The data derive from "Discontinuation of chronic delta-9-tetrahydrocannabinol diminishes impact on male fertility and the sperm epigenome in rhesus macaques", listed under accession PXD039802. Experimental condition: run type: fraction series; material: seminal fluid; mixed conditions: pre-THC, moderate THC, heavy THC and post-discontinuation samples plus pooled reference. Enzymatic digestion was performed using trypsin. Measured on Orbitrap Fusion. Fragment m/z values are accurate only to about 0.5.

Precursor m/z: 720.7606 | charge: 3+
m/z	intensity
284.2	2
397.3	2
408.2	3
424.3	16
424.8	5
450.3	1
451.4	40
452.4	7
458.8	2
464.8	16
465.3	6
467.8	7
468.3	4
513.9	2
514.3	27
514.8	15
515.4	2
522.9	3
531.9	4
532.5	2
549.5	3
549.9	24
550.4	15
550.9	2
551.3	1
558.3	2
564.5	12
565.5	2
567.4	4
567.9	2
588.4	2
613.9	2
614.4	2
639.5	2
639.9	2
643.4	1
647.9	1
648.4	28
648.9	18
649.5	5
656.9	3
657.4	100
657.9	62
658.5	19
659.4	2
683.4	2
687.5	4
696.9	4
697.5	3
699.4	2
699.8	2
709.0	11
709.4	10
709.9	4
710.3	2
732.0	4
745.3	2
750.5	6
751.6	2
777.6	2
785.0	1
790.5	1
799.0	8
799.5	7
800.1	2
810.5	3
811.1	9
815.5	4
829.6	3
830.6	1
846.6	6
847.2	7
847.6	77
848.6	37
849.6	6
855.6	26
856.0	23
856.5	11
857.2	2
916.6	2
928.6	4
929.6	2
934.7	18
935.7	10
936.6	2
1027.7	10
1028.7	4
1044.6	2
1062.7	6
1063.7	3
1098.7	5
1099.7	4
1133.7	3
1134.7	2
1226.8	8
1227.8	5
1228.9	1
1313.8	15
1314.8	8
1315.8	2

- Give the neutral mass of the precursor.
  It is 2159.260 Da, since (m/z − 1.00728) × 3 gives that value.

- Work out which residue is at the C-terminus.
  K, that is, lysine.

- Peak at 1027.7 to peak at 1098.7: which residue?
  A difference of 71.0 is observed; it matches alanine (A), residue mass 71.0.

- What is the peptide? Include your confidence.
    [TMTpro]-GPEVQLVAQSPWLK[TMTpro] (0.99)

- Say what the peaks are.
  y(1) +K[TMTpro]: 451.4
y(2) +L: 564.5
y(3) +W: 750.5
y(4) +P: 847.6
y(4)++: 424.3
y(5) +S: 934.7
y(6) +Q: 1062.7
y(6)++: 531.9
y(7) +A: 1133.7
y(7)++: 567.4
b(3) +[TMTpro]-GPE: 588.4
b(4) +V: 687.5
b(5) +Q: 815.5
b(6) +L: 928.6
b(6)++: 464.8
b(7) +V: 1027.7
b(7)++: 514.3
b(8) +A: 1098.7
b(8)++: 549.9
b(9) +Q: 1226.8
b(10) +S: 1313.8
b(10)++: 657.4
b(12)++ +PW: 799.0
b(13)++ +L: 855.6
b(10)-H2O++: 648.4
b(13)-H2O++: 846.6
y(1) M+1: 452.4
y(2) M+1: 565.5
y(3) M+1: 751.6
y(4) M+1: 848.6
b(6) M+1: 929.6
y(5) M+1: 935.7
b(7) M+1: 1028.7
y(6) M+1: 1063.7
b(8) M+1: 1099.7
y(7) M+1: 1134.7
b(9) M+1: 1227.8
b(10) M+1: 1314.8

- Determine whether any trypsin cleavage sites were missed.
  None were missed.

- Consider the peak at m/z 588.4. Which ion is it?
  The peak at m/z 588.4 is assigned to b(3), which represents the first 3 residues (GPE), charge 1+.

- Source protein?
  Complement C4-B preproprotein (C4B, H9YW54), residues 105 to 118; it is shared, with other genes numbering 3.